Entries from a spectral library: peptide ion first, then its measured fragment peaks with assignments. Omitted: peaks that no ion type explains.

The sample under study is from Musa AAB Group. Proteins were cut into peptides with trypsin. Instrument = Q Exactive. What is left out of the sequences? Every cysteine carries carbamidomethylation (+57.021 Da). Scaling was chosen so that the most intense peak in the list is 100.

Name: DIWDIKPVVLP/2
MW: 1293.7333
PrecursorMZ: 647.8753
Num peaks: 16
116.0707 100 y1+
159.0913 16 imm W
201.1229 22 a2+
242.1845 1 internal-IK
296.1978 8 internal-PVV
302.1131 7 internal-WD
325.2233 2 internal-KPV
409.2802 7 y4-H2O+
415.1971 5 b3+
424.2911 11 internal-KPVV
530.2236 19 b4+
615.3140 2 a5+
643.3032 7 b5+
967.5233 4 b8+
1066.5940 7 b9+
1179.6776 2 b10+
Reliability: very likely, 95%
Other contenders: DWIDIKPVVLP, long shot, 5%

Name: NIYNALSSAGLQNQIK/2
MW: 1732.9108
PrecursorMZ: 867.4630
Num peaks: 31
130.0865 6 y1-NH3+
136.0754 21 imm Y
147.1125 10 y1+
200.1389 93 a2+
228.1339 62 b2+
260.1946 11 y2+
278.1131 22 internal-YN
299.1711 8 internal-NAL
349.1499 32 internal-YNA
388.2553 6 y3+
391.1970 30 b3+
413.2167 6 internal-GLQN
462.2336 8 internal-IYNA
502.2971 23 y4+
505.2408 12 b4+
559.2501 19 b5-NH3+
576.2762 49 b5+
613.3316 7 y5-NH3+
630.3563 18 y5+
672.3339 11 b6-NH3+
689.3606 11 b6+
743.4445 8 y6+
800.4610 52 y7+
871.4985 31 y8+
958.5294 44 y9+
1028.5416 8 y10-NH3+
1045.5612 100 y10+
1158.6456 48 y11+
1229.6827 26 y12+
1343.7241 31 y13+
1506.7888 21 y14+
Reliability: near certain, 99%

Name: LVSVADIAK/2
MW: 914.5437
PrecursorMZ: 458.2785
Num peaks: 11
72.0814 32 imm V
86.0968 100 imm L/I
130.0863 4 y1-NH3+
147.1123 7 y1+
200.1393 3 y2-H2O+
213.1607 14 b2+
218.1497 5 y2+
331.2343 3 y3+
373.1702 8 internal-SVAD
517.2982 6 y5+
703.3971 24 y7+
Reliability: near certain, 99%